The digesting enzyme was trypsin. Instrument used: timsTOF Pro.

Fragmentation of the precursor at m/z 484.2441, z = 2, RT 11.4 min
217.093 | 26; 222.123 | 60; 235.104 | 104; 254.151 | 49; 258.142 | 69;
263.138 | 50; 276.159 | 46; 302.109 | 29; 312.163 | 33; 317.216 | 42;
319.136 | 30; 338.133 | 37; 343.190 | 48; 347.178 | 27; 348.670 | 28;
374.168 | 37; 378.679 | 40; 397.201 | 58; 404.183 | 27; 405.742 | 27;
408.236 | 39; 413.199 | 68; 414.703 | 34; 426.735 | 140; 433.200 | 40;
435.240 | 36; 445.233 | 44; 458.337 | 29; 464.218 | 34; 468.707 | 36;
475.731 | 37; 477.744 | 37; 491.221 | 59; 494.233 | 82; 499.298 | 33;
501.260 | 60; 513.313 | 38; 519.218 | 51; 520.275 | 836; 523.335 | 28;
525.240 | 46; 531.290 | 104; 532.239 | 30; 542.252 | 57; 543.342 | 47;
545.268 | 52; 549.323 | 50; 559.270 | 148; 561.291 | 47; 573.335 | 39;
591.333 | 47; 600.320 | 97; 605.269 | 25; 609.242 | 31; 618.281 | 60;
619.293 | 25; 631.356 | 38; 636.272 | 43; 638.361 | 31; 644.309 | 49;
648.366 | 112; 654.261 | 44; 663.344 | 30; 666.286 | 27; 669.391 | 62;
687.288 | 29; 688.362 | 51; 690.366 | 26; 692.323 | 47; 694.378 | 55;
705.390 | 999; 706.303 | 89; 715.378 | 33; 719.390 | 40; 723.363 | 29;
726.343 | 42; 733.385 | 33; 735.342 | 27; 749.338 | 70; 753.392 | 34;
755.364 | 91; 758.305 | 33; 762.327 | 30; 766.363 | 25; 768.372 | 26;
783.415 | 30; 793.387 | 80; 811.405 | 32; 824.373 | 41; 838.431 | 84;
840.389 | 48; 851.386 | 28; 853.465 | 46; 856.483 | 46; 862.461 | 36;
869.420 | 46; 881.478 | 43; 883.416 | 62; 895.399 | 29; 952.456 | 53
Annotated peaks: 276.159: y2; 520.275: y4; 648.366: y5; 705.390: y6; 426.735: y7(2+); 545.268: b5; 258.142: y2-H2O; 631.356: y5-NH3; 688.362: y6-NH3; 302.109: b3-H2O; 235.104: a2; 475.731: precursor-NH3(2+); 374.168: internal PFE
Candidates:
1. DFGKPFEK - 99%
Formula: C46H66N10O13 | Monoisotopic mass: 966.4811 Da | Precursor mass error: -7.7 ppm | Matched intensity: 39% | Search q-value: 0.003 | Neutral mass: 966.474 Da | Termini: one end was not made by the enzyme